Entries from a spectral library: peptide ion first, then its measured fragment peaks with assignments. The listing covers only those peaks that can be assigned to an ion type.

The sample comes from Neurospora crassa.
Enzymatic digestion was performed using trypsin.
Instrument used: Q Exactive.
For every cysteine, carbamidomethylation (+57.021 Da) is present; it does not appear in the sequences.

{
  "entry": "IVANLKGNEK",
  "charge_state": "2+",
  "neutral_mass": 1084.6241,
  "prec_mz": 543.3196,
  "ions": [[129.103,100,"y1-H2O"],[130.087,31,"y1-NH3"],[147.113,48,"y1"],[185.165,75,"a2"],[213.160,36,"b2"],[285.157,10,"VAN internal"],[437.243,12,"y8 2+"],[447.220,30,"y4"],[486.778,10,"y9 2+"],[575.317,18,"y5"],[688.403,15,"y6"],[802.435,11,"y7"],[873.475,35,"y8"]]
}
Reliability: 0.99

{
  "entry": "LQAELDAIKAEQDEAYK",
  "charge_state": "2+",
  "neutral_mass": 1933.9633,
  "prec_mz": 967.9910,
  "ions": [[129.103,41,"y1-H2O"],[130.087,23,"y1-NH3"],[136.076,25,"immonium Y"],[147.113,34,"y1"],[200.105,12,"QA internal"],[201.088,18,"AE internal"],[225.124,21,"b2-NH3"],[242.150,100,"b2"],[300.157,11,"LDA internal"],[310.177,39,"y2"],[313.188,41,"b3"],[314.173,13,"AEL internal"],[329.146,18,"QAE internal"],[381.212,21,"y3"],[425.207,12,"b4-NH3"],[429.201,13,"AELD internal"],[442.229,24,"b4"],[510.252,16,"y4"],[625.288,9,"y5"],[741.387,10,"b7"],[753.344,9,"y6"],[882.379,14,"y7"],[935.405,9,"y8-H2O"],[953.423,43,"y8"],[1081.516,49,"y9"],[1194.611,18,"y10"],[1265.640,16,"y11"],[1380.670,15,"y12"],[1493.748,11,"y13"]]
}
Reliability: 0.99

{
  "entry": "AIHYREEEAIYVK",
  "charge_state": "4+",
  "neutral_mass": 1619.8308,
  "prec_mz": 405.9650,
  "ions": [[102.055,10,"immonium E"],[110.072,58,"immonium H"],[129.103,72,"y1-H2O"],[130.087,43,"y1-NH3"],[136.076,100,"immonium Y"],[147.113,67,"y1"],[157.134,30,"a2"],[246.181,16,"y2"],[322.187,11,"b3"],[409.244,28,"y3"],[450.221,9,"b7 2+"],[514.743,17,"b8 2+"]]
}
Reliability: 0.99

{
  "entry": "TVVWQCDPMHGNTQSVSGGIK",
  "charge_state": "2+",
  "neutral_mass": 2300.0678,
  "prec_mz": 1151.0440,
  "ions": [[101.071,6,"immonium Q"],[110.072,16,"immonium H"],[129.103,21,"y1-H2O"],[130.087,17,"y1-NH3"],[147.113,26,"y1"],[159.092,69,"immonium W"],[173.129,61,"a2"],[201.124,100,"b2"],[258.161,13,"VW-CO internal"],[260.198,6,"y2"],[286.155,31,"VW internal"],[300.192,41,"b3"],[315.144,32,"WQ internal"],[317.220,12,"y3"],[374.241,32,"y4"],[404.124,6,"QCD internal"],[414.218,11,"VWQ internal"],[461.272,52,"y5"],[486.273,22,"b4"],[560.344,11,"y6"],[590.207,12,"WQCD internal"],[592.805,12,"y12 2+"],[647.378,17,"y7"],[706.857,11,"y14 2+"],[1047.541,41,"y11"],[1184.603,23,"y12"],[1412.701,34,"y14"]]
}
Reliability: 0.99